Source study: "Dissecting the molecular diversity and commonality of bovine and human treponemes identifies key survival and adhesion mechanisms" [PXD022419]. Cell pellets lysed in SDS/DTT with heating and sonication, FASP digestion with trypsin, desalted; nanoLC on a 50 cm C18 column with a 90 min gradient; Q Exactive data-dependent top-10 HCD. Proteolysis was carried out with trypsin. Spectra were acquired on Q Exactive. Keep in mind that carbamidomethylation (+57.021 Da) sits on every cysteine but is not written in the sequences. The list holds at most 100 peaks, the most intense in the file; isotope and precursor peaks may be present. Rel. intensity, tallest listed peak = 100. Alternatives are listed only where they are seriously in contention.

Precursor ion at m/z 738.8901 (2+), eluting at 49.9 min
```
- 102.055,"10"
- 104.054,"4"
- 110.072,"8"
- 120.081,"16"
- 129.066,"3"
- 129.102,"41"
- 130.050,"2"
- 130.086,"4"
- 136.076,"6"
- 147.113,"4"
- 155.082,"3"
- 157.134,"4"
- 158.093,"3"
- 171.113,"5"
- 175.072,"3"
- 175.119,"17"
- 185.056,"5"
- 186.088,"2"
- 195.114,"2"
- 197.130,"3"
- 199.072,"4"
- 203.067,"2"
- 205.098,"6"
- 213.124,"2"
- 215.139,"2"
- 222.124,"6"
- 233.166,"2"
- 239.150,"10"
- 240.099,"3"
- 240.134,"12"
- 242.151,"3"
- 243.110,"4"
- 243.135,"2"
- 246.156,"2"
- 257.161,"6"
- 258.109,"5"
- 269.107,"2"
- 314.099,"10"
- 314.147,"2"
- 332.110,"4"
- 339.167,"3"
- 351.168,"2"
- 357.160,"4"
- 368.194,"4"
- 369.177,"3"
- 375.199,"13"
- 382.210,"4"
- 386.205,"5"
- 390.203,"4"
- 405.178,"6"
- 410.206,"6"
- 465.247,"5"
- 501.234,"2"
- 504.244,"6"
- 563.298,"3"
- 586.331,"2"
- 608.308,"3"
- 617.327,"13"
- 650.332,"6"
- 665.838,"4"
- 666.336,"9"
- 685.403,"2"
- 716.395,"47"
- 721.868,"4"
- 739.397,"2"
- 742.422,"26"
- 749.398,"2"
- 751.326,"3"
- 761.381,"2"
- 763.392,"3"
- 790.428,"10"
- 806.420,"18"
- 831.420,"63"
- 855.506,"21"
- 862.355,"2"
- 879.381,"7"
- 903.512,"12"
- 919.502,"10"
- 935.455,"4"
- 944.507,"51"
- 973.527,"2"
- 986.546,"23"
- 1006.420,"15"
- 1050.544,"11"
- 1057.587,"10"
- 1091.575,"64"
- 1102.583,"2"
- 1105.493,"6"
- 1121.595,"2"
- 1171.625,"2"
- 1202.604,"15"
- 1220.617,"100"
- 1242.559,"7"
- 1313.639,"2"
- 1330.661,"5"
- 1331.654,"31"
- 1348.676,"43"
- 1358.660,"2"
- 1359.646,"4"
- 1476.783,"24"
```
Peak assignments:
175.119: y1
375.199: y3
504.244: y4
617.327: y5
716.395: y6
831.420: y7
944.507: y8
1091.575: y9
1220.617: y10
1348.676: y11
257.161: b2
386.205: b3
761.381: b6
1102.583: b9
158.093: y1-NH3
1202.604: y10-H2O
1330.661: y11-H2O
1331.654: y11-NH3
665.838: y11-H2O^2
239.150: b2-H2O
240.134: b2-NH3
368.194: b3-H2O
369.177: b3-NH3
215.139: internal LE-CO
240.099: internal QE-H2O
243.135: internal LE
258.109: internal QE
390.203: internal EFI
405.178: internal QEF
102.055: immonium E
120.081: immonium F
Plausible peptides:
1) KQEFIDVLEAER | 0.99
PTMs: none | Elemental formula: C65H105N17O22 | Monoisotopic mass: 1475.7620 Da | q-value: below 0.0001 | Measured neutral mass: 1475.766 Da | Order not shown by the fragments: A10-E11